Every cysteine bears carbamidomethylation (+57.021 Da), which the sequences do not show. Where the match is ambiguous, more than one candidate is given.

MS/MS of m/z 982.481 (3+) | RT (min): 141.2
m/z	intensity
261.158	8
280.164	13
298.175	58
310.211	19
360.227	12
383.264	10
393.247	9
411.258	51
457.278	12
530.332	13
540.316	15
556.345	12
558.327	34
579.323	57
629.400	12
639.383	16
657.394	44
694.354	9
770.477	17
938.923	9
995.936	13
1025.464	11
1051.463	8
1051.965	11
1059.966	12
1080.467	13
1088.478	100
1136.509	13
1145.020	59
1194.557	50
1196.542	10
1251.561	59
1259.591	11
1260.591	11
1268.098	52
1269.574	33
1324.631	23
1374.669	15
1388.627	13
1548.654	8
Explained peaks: y18^2 1088.478; y19^2 1145.020; y10 1251.561; b3 298.175; y4 579.323; y21^2 1268.098; b4 411.258; y20^2 1194.557; b6 657.394; b5 558.327; y22^2 1324.631; PVL internal 310.211; b7 770.477; b6-H2O 639.383; b5-H2O 540.316; y16^2 995.936; y9-H2O 1136.509; b3-H2O 280.164; a5 530.332; y11 1388.627; VLF internal 360.227; y17^2 1059.966; a6 629.400; PVLFV internal 556.345; PVLF internal 457.278; y8 1025.464; y17-NH3^2+i 1051.965; a4 383.264; b4-H2O 393.247; y15^2 938.923; y5 694.354; LF internal 261.158; y12 1548.654; y17-NH3^2 1051.463
Rank 1: TPVLFVIGQNSLQCHPEAMEDFREK
Certainty: 99%
Molecular formula: C129H201N35O40S2 | Matched intensity: 90% | Protein's organism: Homo sapiens | Order not fixed by the main ion series: T1-V3, S11-Q13, P16-E17, A18-E20, F22-K25

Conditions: The sample under study is from Homo sapiens. The sample was digested using trypsin. Fragmentation technique: HCD.